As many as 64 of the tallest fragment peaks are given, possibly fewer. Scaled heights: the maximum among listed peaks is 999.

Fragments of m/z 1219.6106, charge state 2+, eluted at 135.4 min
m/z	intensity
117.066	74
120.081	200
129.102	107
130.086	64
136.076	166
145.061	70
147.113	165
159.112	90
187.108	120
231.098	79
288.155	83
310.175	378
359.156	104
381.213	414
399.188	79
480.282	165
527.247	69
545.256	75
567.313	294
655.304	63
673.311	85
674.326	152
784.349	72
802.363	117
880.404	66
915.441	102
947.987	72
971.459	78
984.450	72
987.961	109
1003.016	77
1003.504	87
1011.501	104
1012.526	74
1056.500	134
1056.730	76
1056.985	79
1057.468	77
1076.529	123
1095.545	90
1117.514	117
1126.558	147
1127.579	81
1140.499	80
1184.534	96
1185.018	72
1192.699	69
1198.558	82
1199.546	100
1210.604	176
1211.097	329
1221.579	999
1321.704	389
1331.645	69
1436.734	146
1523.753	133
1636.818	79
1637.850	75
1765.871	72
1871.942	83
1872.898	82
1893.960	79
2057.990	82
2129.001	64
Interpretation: SVTEQGAELSN[Deamidated]EERNLLSVAYK
Estimated probability: 95%
Elemental formula: C103H168N28O40 | Error: +3.8 ppm | Taxon: Homo sapiens | Precursor neutral mass: 2437.207 Da | Order not shown by the fragments: S1-V2, G6-A7, E12-L17
Matched peaks: y1-H2O (129.102) | y1-NH3 (130.086) | immonium Y (136.076) | y1 (147.113) | a2 (159.112) | b2 (187.108) | TE internal (231.098) | b3 (288.155) | y2 (310.175) | TEQ internal (359.156) | y3 (381.213) | b4-H2O (399.188) | y4 (480.282) | b5-H2O (527.247) | b5 (545.256) | y5 (567.313) | b7-H2O (655.304) | b7 (673.311) | b8-H2O (784.349) | b8 (802.363) | b9 (915.441) | b18-NH3^2 (971.459) | b10-H2O (984.450) | y18^2 (1011.501) | b20-NH3^2 (1056.500) | b11 (1117.514) | y20^2 (1126.558) | prec-H2O^2 (1210.604) | prec-NH3^2 (1211.097) | y11 (1321.704) | y12 (1436.734) | y13 (1523.753) | y15 (1765.871) | y17 (1893.960) | b19 (2057.990) | b20 (2129.001)

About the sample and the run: The sample is from Homo sapiens. The sample: material: prostate tissue (FFPE radical prostatectomy); extract: whole cell protein extract, SAX fractionated; method: Super-SILAC spike-in reference, Q Exactive. Digestion protease: trypsin. Peptide fragmentation: HCD.